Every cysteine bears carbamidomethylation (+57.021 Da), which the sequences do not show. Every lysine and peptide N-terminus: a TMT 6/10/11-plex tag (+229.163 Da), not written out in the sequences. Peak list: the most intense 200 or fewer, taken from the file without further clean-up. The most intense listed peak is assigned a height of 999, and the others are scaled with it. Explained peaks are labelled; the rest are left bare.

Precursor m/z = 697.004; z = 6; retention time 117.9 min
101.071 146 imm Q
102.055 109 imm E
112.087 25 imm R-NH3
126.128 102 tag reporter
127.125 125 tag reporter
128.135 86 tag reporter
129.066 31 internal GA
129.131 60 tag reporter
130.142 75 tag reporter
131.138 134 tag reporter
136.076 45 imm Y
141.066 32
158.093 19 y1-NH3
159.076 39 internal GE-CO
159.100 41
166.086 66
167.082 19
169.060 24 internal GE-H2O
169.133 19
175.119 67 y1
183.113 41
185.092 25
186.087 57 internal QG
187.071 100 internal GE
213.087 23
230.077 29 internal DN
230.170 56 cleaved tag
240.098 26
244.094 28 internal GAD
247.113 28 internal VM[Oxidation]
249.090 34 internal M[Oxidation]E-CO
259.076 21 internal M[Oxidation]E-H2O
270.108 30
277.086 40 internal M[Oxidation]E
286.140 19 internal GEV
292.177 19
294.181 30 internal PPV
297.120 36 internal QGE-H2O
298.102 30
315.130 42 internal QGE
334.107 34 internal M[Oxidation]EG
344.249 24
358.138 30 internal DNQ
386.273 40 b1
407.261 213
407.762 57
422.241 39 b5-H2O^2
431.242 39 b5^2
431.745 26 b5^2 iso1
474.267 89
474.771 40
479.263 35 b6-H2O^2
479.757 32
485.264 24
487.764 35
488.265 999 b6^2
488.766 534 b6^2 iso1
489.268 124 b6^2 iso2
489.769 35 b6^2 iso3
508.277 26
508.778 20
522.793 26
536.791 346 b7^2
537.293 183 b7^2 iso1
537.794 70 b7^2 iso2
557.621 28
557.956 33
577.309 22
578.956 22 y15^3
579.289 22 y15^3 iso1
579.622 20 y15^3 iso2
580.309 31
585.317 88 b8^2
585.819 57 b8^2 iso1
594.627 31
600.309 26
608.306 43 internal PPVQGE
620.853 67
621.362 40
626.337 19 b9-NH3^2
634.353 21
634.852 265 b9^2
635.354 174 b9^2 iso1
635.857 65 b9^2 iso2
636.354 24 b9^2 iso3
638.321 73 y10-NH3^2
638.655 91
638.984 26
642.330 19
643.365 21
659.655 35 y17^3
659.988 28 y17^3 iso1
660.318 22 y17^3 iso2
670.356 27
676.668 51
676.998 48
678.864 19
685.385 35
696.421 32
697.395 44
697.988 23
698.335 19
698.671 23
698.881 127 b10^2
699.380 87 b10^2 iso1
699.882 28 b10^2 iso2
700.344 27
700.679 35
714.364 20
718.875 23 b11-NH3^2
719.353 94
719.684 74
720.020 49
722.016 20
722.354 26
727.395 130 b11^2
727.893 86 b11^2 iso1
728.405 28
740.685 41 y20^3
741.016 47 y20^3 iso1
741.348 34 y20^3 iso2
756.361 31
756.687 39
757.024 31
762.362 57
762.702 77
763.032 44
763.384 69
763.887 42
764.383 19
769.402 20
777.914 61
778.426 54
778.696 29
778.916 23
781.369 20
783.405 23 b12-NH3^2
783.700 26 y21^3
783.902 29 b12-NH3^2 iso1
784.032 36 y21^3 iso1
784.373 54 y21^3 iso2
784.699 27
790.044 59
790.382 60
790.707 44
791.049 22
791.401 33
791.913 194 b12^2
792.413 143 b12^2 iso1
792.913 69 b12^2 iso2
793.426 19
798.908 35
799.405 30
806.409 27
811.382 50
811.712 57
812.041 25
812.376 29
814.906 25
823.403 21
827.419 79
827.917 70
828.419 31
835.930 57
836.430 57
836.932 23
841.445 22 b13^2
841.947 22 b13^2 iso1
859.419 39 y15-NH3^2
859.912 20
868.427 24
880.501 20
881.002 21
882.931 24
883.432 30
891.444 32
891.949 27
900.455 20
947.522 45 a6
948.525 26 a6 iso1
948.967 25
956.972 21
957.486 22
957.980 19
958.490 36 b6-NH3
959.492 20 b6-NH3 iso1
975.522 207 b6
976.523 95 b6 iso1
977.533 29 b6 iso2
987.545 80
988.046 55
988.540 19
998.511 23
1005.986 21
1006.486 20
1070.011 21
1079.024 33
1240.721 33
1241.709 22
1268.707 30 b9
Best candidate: RPQYSNPPVQGEVM[Oxidation]EGADNQGAGEQGRPVRQNM[Oxidation]YR
Certainty: 90%
Mods: oxidation on M14 and oxidation on M33 | Chemical formula: C170[13C]4H275N56[15N]O59S2 | Calculated mass: 4175.9817 Da | Bonds covered: 15 of 34 | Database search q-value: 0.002 | Species: Mus musculus | Neutral mass: 4175.980 Da | Stretches of unproven order: P2-S5, G16-D18, N19-Q20, G21-Y34

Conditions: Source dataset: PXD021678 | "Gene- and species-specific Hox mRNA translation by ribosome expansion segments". Organism(s): Mus musculus. Digestion enzyme: trypsin. Data were collected with HCD fragmentation on LTQ Orbitrap Elite.